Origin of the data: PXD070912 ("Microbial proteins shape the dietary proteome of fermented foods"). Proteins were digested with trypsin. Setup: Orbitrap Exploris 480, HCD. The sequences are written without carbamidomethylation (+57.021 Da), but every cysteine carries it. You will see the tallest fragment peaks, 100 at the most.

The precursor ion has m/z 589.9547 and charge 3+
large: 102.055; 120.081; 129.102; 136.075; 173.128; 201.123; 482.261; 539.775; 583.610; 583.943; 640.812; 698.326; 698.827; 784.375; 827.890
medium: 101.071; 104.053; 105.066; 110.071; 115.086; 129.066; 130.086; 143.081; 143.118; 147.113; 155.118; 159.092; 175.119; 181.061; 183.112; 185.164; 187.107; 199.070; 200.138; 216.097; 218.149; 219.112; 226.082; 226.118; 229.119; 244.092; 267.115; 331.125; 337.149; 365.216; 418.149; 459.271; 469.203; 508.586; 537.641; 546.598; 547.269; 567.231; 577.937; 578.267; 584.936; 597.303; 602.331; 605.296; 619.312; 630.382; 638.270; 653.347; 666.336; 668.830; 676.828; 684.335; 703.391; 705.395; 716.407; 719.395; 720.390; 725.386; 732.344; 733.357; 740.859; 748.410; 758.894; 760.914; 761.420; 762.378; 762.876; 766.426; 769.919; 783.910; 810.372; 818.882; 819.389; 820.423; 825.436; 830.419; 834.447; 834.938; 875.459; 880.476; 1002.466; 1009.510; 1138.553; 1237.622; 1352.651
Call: ISSQDVEENICKFAK
Conf.: almost certain
Precursor error: -4.9 ppm | Share of listed intensity explained: 37% | Backbone bonds with an ion: 13 of 14 | Neutral mass: 1766.842 Da
Assignments: 101.071: imm. Q | 102.055: imm. E | 120.081: imm. F | 129.102: y1-H2O | 130.086: y1-NH3 | 147.113: y1 | 173.128: a2 | 183.112: y3(2+) | 200.138: y2-H2O | 201.123: b2 | 218.149: y2 | 331.125: SQD internal | 365.216: y3 | 619.312: y10(2+) | 653.347: y5 | 676.828: y11(2+) | 732.344: y12-NH3(2+) | 740.859: y12(2+) | 766.426: y6 | 784.375: y13(2+) | 818.882: y14-H2O(2+) | 819.389: y14-H2O(2+) iso1 | 827.890: y14(2+) | 880.476: y7 | 1009.510: y8 | 1138.553: y9 | 1237.622: y10 | 1352.651: y11